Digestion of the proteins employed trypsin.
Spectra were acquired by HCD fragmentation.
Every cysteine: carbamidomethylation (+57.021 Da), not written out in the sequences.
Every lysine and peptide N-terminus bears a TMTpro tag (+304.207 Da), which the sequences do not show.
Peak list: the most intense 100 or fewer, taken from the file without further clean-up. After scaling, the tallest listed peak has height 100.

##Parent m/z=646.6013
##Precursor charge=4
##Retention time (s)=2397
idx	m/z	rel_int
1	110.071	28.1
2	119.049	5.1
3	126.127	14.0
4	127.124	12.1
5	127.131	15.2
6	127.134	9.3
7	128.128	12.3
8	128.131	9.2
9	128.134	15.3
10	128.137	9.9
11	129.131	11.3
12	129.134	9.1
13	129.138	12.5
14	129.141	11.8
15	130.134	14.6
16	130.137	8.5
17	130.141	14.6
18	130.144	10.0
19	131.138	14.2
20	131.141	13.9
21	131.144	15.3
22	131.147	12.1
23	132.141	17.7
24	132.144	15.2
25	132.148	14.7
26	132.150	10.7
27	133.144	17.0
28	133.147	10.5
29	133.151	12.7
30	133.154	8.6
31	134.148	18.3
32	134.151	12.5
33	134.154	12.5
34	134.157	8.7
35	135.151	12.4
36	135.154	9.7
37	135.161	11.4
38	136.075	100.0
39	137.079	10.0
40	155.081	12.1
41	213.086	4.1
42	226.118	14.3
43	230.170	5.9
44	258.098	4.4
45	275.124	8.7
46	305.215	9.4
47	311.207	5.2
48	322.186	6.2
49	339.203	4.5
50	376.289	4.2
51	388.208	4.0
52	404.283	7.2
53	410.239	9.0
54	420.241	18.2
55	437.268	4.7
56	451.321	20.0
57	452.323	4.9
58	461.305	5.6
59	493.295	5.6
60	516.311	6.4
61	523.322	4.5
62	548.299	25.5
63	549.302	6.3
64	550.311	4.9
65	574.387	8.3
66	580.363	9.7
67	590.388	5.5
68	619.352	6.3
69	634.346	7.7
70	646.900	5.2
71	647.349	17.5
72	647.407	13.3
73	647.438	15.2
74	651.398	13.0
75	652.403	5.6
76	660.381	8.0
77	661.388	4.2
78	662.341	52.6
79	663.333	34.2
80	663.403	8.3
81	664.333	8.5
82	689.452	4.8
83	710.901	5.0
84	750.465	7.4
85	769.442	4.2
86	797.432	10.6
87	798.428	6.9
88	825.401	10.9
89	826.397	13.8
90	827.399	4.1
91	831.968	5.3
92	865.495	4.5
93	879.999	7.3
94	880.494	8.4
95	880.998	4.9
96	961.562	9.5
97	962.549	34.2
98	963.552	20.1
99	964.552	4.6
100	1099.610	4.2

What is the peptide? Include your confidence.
{"DQNYPGAIAIHHPN(deam)VAEK": 0.99}

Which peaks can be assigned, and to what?
110.071  Imm-H
126.127  tag reporter
127.124  tag reporter
127.131  tag reporter
127.134  tag reporter
128.128  tag reporter
128.131  tag reporter
128.134  tag reporter
128.137  tag reporter
129.131  tag reporter
129.134  tag reporter
129.138  tag reporter
129.141  tag reporter
130.134  tag reporter
130.137  tag reporter
130.141  tag reporter
130.144  tag reporter
131.138  tag reporter
131.141  tag reporter
131.144  tag reporter
131.147  tag reporter
132.141  tag reporter
132.144  tag reporter
132.148  tag reporter
132.150  tag reporter
133.144  tag reporter
133.147  tag reporter
133.151  tag reporter
133.154  tag reporter
134.148  tag reporter
134.151  tag reporter
134.154  tag reporter
134.157  tag reporter
135.151  tag reporter
135.154  tag reporter
135.161  tag reporter
136.075  Imm-Y
137.079  Imm-Y isotope
155.081  internal PG
213.086  internal PN(deam)
226.118  internal PGA
275.124  internal HH
305.215  cleaved tag
322.186  internal AIH
339.203  internal PGAI
388.208  internal IHH
410.239  internal PGAIA
420.241  b1
451.321  y1
452.323  y1 isotope
523.322  internal PGAIAI
548.299  b2
549.302  b2 isotope
580.363  y2
634.346  a3
651.398  y3
652.403  y3 isotope
662.341  b3
710.901  y10++
750.465  y4
825.401  b4
865.495  y5
879.999  y14++
880.494  y14++ isotope
880.998  y14++ 2nd isotope
962.549  y6
963.552  y6 isotope
964.552  y6 2nd isotope
1099.610  y7